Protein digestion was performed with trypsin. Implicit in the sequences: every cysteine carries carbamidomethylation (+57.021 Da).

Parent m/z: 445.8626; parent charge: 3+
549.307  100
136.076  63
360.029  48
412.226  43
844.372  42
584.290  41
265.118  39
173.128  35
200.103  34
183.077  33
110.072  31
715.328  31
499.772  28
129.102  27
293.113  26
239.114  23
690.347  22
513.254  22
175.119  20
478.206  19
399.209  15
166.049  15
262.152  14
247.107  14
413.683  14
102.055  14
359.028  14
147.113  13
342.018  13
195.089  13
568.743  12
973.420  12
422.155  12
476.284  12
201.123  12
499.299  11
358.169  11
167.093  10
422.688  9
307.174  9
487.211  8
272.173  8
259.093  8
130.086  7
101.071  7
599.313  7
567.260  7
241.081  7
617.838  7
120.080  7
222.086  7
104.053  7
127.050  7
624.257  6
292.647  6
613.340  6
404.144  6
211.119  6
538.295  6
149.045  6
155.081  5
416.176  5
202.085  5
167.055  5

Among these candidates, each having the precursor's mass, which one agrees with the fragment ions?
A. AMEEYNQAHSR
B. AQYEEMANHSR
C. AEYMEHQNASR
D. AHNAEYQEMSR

B, which is AQYEEMANHSR. The matched b and y ions number 4 for A, 14 for B, 2 for C and 2 for D.

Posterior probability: 99%
Identified fragments: immonium Q (101.071) | immonium E (102.055) | immonium M (104.053) | immonium H (110.072) | immonium Y (136.076) | y1 (175.119) | b2-NH3 (183.077) | b2 (200.103) | EE-H2O internal (241.081) | EE internal (259.093) | y2 (262.152) | YE-CO internal (265.118) | y5^2 (292.647) | YE internal (293.113) | y6^2 (358.169) | y3 (399.209) | YEE-H2O internal (404.144) | y7-H2O^2 (413.683) | YEE internal (422.155) | y7^2 (422.688) | y8-H2O^2 (478.206) | y8^2 (487.211) | y4 (513.254) | y5-NH3 (567.260) | y9^2 (568.743) | y5 (584.290) | y10-NH3^2 (624.257) | y6 (715.328) | y7 (844.372) | y8 (973.420)